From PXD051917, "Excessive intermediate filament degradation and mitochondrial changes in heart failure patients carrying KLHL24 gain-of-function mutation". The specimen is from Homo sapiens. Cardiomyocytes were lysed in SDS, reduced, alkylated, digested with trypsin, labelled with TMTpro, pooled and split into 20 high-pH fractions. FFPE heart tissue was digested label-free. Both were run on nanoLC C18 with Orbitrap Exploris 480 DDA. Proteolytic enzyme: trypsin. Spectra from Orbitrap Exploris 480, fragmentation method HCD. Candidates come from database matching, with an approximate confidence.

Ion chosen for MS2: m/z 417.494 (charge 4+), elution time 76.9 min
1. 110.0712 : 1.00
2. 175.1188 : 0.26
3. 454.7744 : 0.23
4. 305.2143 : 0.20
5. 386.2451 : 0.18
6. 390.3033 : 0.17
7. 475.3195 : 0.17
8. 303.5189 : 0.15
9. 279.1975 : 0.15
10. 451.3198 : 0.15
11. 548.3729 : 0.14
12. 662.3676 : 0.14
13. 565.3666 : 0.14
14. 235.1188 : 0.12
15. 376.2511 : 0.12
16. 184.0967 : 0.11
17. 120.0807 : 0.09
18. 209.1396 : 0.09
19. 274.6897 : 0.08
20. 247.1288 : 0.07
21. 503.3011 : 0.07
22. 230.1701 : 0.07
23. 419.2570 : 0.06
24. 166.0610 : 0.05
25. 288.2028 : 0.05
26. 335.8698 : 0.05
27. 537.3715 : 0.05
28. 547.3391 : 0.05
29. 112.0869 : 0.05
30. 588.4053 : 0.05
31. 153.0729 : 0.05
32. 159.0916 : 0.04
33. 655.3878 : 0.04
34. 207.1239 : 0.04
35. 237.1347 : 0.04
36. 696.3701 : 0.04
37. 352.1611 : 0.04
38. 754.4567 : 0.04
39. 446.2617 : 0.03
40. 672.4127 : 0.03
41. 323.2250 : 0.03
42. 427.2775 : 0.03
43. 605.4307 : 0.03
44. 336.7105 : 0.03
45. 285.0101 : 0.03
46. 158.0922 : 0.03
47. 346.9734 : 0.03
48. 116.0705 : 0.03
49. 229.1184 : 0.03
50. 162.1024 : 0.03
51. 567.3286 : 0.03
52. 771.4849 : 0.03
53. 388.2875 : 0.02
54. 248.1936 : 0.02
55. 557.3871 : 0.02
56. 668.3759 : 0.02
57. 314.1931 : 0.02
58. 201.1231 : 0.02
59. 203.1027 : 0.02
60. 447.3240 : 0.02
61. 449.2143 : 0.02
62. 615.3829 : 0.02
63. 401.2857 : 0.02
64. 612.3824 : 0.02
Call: [+304.2071]-LEDPHVDIIRR - 99%
Mods: a TMTpro tag on the N-terminus
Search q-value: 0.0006
Organism: Homo sapiens
Precursor neutral mass: 1665.947 Da
Fragment matches: 110.0712 (imm H) | 175.1188 (y1) | 454.7744 (y7++) | 305.2143 (whole tag) | 386.2451 (y6++) | 390.3033 (a1) | 303.5189 (y7+++) | 279.1975 (y4++) | 662.3676 (b3) | 235.1188 (internal-PH) | 209.1396 (internal-HV-CO) | 503.3011 (y8++) | 335.8698 (y8+++) | 547.3391 (b2) | 112.0869 (imm R-NH3) | 655.3878 (y5-NH3) | 207.1239 (internal-PH-CO) | 237.1347 (internal-HV) | 352.1611 (internal-HVD) | 754.4567 (y6-NH3) | 446.2617 (y7-NH3++) | 672.4127 (y5) | 427.2775 (y3-NH3) | 336.7105 (y5++) | 158.0922 (y1-NH3) | 229.1184 (internal-DI) | 771.4849 (y6) | 557.3871 (y4) | 314.1931 (y2-NH3) | 201.1231 (internal-DI-CO) | 449.2143 (internal-DPHV)